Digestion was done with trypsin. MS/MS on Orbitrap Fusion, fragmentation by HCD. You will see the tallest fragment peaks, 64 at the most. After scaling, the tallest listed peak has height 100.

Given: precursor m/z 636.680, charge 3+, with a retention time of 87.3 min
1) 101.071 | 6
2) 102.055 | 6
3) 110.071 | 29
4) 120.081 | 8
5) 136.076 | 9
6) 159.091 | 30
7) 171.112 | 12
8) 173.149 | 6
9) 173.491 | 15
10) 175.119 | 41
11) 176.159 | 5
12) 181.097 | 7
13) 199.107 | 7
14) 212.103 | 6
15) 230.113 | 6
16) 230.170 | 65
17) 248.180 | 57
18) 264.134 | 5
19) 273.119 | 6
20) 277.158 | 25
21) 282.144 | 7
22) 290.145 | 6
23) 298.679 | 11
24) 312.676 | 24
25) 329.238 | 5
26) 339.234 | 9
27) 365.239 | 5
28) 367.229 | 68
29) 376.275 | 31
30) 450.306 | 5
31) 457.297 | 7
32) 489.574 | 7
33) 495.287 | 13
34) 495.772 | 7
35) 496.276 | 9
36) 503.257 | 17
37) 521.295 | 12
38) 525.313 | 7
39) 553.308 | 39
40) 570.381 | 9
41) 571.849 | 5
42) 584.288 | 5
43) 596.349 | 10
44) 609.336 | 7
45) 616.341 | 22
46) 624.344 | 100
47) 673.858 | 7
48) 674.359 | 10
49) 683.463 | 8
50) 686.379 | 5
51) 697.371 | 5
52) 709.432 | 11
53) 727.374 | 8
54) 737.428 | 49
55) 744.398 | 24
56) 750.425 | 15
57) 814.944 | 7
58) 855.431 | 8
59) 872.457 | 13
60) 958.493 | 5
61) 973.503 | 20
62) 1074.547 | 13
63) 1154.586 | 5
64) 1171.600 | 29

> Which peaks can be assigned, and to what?
y1 175.119; y2 290.145; y4 503.257; y5 616.341; y6 744.398; y7 872.457; y8 973.503; y9 1074.547; y10 1171.600; b1 367.229; b2 553.308; b2 2+ 277.158; b3 624.344; b3 2+ 312.676; b4 737.428; y2-NH3 273.119; y6-NH3 727.374; y7-NH3 855.431; y10-NH3 1154.586; a1 339.234; a2 525.313; a3 596.349; a4 709.432; int PT-CO 171.112; int PT-H2O 181.097; int PT 199.107; int TQ-H2O 212.103; int TQ 230.113; immonium Q 101.071; immonium H 110.071; immonium W 159.091; intact tag 230.170

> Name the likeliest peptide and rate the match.
#1 [+229.1629]-HWAIPTTQQLNVDR (prob. 99%)

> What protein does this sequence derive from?
Nidogen-2 (NID2, A0A8D1KR58), residues 732 to 745 (shared; other genes: 2).

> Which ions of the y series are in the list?
y1, y2, y4, y5, y6, y7, y8, y9 and y10.

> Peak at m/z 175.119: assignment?
For m/z 175.119, the assignment is y1: the last residue (R), charge 1+.

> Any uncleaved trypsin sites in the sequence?
Count: 0.